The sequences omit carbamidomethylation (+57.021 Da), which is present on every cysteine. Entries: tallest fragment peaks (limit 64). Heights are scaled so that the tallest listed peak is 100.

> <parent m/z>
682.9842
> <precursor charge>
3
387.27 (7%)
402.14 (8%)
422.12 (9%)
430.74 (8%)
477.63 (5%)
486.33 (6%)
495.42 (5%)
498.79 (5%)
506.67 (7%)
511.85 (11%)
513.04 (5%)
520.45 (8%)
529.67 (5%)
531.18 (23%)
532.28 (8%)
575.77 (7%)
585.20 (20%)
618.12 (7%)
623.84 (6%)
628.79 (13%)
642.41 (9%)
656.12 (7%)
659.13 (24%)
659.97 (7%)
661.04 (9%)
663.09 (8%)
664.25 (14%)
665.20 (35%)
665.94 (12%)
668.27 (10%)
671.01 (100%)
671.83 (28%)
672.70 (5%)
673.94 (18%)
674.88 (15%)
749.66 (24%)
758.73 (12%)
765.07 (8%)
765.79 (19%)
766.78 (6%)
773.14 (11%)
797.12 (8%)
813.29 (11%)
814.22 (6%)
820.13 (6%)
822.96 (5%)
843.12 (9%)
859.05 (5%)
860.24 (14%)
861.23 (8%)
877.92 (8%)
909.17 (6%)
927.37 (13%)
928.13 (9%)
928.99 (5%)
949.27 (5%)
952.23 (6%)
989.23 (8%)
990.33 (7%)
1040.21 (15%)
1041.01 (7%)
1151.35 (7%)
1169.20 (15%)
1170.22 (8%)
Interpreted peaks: 659.13: y5, 749.66: b13-18^2, 531.18: y4, 585.20: b10-18^2, 860.24: y7, 628.79: b11-18^2, 758.73: b13^2, 773.14: y6, 813.29: y14^2, 422.12: b3, 861.23: y7 M+1, 402.14: y3, 430.74: y7^2, 877.92: y15^2, 532.28: y4 M+1, 989.23: y8, 659.97: y5 M+1, 656.12: b5, 529.67: b9^2
Interpretation: EYEPHTSTIESNQENLR
ID confidence: 99%
Mass error: +0.9 ppm; Cleavages seen: 9 of 16; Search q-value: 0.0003; Protein's organism: Ceratopteris richardii; Measured neutral mass: 2045.931 Da

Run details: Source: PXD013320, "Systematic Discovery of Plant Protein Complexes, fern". Organism of origin: Ceratopteris richardii. Conditions of this sample: run type: fraction series; material: frond extract; extract: native extract, size exclusion chromatography. The protease used was trypsin. Spectra were acquired on Orbitrap Fusion. MS2 resolution: low (0.5 m/z tolerance).